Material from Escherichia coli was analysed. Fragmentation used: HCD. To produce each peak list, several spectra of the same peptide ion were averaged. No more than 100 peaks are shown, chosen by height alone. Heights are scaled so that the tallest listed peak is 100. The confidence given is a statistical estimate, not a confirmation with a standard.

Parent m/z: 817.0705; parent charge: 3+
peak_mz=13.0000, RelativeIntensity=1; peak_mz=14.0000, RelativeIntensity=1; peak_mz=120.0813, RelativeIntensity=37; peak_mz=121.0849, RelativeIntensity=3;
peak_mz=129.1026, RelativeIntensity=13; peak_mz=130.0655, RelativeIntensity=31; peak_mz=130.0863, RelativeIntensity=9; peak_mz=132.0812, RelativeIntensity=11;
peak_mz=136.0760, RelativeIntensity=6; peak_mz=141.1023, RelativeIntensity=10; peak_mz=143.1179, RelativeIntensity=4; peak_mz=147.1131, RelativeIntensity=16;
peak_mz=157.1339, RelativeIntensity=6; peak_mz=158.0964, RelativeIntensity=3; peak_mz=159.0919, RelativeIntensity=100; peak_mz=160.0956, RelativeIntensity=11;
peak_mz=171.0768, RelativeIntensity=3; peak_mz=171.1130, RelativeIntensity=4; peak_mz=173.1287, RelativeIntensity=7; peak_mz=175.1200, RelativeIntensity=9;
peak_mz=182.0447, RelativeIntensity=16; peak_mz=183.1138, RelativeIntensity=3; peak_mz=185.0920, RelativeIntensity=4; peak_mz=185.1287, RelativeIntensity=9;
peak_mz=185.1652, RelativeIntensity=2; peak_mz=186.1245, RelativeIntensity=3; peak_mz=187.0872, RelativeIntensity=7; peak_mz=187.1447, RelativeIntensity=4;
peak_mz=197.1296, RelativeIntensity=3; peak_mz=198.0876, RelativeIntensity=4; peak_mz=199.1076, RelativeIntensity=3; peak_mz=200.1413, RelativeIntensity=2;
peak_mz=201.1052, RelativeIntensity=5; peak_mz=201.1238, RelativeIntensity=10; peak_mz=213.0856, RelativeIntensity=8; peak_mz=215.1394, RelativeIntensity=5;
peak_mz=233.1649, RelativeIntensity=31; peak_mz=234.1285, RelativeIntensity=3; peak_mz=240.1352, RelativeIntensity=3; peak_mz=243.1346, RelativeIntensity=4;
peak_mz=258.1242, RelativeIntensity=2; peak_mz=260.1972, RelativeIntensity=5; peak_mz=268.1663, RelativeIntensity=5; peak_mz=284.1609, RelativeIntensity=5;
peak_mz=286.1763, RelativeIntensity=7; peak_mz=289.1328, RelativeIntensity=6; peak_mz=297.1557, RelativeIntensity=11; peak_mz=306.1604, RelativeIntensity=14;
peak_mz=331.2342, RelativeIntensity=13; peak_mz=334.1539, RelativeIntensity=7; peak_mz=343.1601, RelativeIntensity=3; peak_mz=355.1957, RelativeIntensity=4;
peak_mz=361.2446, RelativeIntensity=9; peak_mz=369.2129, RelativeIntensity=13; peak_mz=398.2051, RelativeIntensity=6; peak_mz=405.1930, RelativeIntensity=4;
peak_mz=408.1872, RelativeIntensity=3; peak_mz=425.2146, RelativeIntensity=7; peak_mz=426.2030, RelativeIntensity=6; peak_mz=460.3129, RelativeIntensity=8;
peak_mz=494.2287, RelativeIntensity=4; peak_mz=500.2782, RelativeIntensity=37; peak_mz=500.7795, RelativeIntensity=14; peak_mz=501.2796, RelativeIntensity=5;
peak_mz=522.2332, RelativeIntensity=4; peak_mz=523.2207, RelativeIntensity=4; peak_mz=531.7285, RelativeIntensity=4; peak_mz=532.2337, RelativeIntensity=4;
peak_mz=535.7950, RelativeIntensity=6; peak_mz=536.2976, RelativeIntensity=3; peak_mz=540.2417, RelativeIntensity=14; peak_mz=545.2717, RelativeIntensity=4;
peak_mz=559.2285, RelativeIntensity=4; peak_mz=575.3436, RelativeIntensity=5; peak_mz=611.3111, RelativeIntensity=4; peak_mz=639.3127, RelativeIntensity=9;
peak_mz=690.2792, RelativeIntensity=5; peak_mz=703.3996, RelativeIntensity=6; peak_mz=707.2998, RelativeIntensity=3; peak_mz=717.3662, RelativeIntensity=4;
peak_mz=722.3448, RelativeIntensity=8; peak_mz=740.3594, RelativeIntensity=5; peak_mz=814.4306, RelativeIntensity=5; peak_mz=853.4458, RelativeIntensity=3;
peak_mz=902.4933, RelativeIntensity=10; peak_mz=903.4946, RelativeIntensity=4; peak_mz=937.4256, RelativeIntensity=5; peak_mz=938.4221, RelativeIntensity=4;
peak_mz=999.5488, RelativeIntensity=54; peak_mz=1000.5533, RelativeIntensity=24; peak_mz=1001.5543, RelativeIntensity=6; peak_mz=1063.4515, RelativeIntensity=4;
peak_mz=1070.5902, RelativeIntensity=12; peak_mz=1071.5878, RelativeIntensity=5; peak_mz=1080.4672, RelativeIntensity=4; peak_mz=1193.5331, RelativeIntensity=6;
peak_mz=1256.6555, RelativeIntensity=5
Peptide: WFAGNMQSTGLWAPAQQDVTIK, probability 99%
Explained intensity: 64%
Cleavages seen: 14 of 21
Residues the ladder does not order: W1-F2, G4-M6, Q7-G10, A15-Q16
Fragment assignments: 147.11 [y1] | 260.20 [y2] | 361.24 [y3] | 460.31 [y4] | 575.34 [y5] | 703.40 [y6] | 902.49 [y8] | 999.55 [y9] | 500.28 [y9^2] | 1070.59 [y10] | 535.80 [y10^2] | 1256.66 [y11] | 334.15 [b2] | 405.19 [b3] | 707.30 [b6] | 1080.47 [b10] | 1193.53 [b11] | 129.10 [y1-18] | 130.09 [y1-17] | 814.43 [y7-17] | 559.23 [b5-17] | 690.28 [b6-17] | 306.16 [a2] | 143.12 [internal GL-28] | 171.11 [internal GL] | 173.13 [internal VT-28] | 183.11 [internal VT-18] | 187.14 [internal TI-28] | 197.13 [internal TI-18] | 201.12 [internal VT] | 215.14 [internal TI] | 240.14 [internal APA] | 258.12 [internal WA] | 297.16 [internal PAQ] | 343.16 [internal QDV] | 425.21 [internal PAQQ] | 540.24 [internal PAQQD] | 639.31 [internal PAQQDV] | 120.08 [imm(F)] | 159.09 [imm(W)] | 121.08 [imm(F) iso1] | 160.10 [imm(W) iso1] | 500.78 [y9^2 iso1] | 501.28 [y9^2 iso2] | 536.30 [y10^2 iso1] | 903.49 [y8 iso1] | 1000.55 [y9 iso1] | 1001.55 [y9 iso2] | 1071.59 [y10 iso1]